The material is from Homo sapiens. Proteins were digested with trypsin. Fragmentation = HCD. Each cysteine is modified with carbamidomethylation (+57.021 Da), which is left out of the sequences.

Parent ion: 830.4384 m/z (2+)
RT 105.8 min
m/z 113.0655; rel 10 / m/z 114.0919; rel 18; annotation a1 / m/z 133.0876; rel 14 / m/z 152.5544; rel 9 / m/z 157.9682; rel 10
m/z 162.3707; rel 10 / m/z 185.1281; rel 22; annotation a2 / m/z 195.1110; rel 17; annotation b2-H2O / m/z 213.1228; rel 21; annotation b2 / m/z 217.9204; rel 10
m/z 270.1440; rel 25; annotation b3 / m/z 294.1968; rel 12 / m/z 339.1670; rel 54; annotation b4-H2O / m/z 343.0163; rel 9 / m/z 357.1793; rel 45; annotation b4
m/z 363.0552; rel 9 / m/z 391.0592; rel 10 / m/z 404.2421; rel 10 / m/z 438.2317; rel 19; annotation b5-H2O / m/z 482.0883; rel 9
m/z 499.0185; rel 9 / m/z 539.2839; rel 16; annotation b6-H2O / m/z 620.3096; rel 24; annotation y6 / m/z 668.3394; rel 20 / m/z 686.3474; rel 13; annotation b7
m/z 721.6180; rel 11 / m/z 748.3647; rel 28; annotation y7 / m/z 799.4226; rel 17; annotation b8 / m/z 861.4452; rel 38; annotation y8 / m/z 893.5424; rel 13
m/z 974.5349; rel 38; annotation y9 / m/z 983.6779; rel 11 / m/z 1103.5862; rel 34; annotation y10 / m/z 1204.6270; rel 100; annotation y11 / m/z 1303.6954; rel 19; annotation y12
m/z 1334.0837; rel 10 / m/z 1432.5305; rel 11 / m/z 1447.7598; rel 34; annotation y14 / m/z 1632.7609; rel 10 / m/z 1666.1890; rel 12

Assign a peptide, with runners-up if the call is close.
1. (+42.01)-VAGSVTELIQAAEAMK: 0.99

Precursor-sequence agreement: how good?
Computed m/z 830.4347, giving +4.4 ppm error.

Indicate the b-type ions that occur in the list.
b2, b3, b4, b7 and b8.

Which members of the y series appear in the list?
y6, y7, y8, y9, y10, y11, y12 and y14.

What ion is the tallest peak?
m/z 1204.6270 is identified as y11, representing the last 11 residues (TELIQAAEAMK), charge 1+.